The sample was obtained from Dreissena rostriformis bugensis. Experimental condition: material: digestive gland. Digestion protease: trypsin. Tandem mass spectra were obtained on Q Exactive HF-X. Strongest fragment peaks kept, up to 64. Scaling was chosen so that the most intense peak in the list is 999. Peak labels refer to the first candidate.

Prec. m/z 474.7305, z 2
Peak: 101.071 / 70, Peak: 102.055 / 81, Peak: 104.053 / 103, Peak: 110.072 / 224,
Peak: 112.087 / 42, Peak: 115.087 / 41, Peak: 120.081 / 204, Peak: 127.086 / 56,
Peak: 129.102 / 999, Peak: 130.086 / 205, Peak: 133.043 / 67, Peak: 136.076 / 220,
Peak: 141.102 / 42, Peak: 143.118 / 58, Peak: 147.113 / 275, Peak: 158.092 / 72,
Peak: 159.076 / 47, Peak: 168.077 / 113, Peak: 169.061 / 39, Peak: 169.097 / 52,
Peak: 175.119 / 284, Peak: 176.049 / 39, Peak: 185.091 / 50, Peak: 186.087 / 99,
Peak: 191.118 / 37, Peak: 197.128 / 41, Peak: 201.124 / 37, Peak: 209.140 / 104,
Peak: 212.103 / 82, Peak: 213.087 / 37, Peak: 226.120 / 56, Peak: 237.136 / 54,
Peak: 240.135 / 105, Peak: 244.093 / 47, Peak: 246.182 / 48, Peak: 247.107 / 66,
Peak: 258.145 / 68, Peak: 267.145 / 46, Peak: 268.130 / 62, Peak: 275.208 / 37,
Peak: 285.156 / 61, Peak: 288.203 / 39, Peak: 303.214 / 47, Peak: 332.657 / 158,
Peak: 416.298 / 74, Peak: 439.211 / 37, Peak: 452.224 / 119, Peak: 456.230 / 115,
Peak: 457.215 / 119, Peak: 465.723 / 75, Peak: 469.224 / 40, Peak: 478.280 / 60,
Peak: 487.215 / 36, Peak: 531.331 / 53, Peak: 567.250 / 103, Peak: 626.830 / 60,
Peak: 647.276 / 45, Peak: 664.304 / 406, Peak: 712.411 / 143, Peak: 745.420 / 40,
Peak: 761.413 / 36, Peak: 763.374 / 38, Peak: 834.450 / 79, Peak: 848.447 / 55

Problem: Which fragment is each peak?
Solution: 175.119 is y1, 452.224 is y3, 567.250 is y4, 664.304 is y5, 332.657 is y5²⁺, 763.374 is y6, 186.087 is b2, 285.156 is b3, 647.276 is y5-NH3, 168.077 is b2-H2O, 169.061 is b2-NH3, 267.145 is b3-H2O, 268.130 is b3-NH3, 101.071 is a1, 158.092 is a2, 465.723 is parent-H2O²⁺, 112.087 is imm(R-NH3), 136.076 is imm(Y)

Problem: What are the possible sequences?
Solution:
#1 QGVPDNYR | almost certain, 99%